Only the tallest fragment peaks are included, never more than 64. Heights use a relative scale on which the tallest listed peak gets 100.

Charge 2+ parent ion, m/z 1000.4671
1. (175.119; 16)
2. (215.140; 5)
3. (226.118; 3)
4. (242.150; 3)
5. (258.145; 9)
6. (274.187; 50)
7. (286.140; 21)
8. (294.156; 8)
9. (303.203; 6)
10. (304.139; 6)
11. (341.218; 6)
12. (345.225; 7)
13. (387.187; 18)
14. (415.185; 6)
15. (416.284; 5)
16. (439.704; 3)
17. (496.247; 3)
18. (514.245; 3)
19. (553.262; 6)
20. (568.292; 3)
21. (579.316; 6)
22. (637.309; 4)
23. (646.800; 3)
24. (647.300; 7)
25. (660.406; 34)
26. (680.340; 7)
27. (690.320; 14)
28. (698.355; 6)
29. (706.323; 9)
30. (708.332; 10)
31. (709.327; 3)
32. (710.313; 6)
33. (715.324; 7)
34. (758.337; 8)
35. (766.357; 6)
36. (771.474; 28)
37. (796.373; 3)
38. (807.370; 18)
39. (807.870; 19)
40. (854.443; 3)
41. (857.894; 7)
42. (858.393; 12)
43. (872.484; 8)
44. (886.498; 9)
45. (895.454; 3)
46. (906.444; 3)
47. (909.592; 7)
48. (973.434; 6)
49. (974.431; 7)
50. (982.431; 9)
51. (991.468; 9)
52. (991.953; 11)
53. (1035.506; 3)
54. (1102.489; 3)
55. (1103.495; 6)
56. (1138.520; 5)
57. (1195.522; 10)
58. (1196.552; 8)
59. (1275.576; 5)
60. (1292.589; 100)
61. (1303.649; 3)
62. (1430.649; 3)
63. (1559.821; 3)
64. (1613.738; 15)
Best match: [Carbamidomethyl]-VETPSHPGGVSEEFWER [more likely than not, 65%] or VE[Carbamidomethyl]TPSHPGGVSEEFWER [less likely, 10%]
These differ only in where the modification sits.
Peak annotations, taking the likeliest candidate: y1 (175.12); a2 (258.15); b2 (286.14); b3 (387.19); internal ETPS (415.19); b11^2 (553.26); y4 (637.31); y11^2 (646.80); a6 (680.34); b6-H2O (690.32); y12-H2O^2 (706.32); b6 (708.33); y12^2 (715.32); y5 (766.36); y14^2 (807.37); y14^2 M+1 (807.87); y15^2 (857.89); y15^2 M+1 (858.39); y7 (982.43); precursor-H2O^2 (991.47); precursor-NH3^2 (991.95); y9 (1138.52); y10 (1195.52); y11-NH3 (1275.58); y11 (1292.59); y14 (1613.74)

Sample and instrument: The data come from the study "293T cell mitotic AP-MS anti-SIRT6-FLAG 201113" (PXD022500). Organism of origin: Homo sapiens. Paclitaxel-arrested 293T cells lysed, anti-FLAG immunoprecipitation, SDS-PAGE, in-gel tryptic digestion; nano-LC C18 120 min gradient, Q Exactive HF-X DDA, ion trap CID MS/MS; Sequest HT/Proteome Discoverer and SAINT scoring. The peptides come from proteins digested with trypsin. Peptide fragmentation: HCD.